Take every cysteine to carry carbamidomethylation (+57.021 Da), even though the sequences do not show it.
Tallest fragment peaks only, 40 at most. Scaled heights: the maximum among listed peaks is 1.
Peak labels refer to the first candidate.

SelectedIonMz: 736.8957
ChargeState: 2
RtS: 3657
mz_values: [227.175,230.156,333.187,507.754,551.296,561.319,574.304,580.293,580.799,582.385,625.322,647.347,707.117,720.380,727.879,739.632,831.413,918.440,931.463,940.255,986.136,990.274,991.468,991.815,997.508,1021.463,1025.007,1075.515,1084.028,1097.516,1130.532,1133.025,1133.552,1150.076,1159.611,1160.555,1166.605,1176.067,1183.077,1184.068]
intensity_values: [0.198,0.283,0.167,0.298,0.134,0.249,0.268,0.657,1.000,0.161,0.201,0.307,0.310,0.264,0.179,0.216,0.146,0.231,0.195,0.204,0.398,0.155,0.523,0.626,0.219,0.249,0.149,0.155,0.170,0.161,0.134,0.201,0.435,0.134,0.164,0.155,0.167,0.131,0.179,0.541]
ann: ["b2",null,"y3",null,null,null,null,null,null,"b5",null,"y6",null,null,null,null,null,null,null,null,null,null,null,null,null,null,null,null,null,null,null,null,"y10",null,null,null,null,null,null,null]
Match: ILIIEDESINASR
Chance of being right: 90%
PTMs: none
Molecular formula: C63H109N17O23
Error: -7.7 ppm
Explained intensity: 12%
Backbone bonds with an ion: 5 of 12
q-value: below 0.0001
Precursor neutral mass: 1471.777 Da

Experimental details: Origin (species): Flavobacterium johnsoniae. Outer membrane or OMV proteins digested by FASP with trypsin; nanoLC (C18 Aurora 25 cm, 60 min gradient) on timsTOF Pro with DDA-PASEF. Conditions of this sample: medium: CYE medium. Enzymatic digestion was performed using trypsin. Note that the instrument was timsTOF Pro.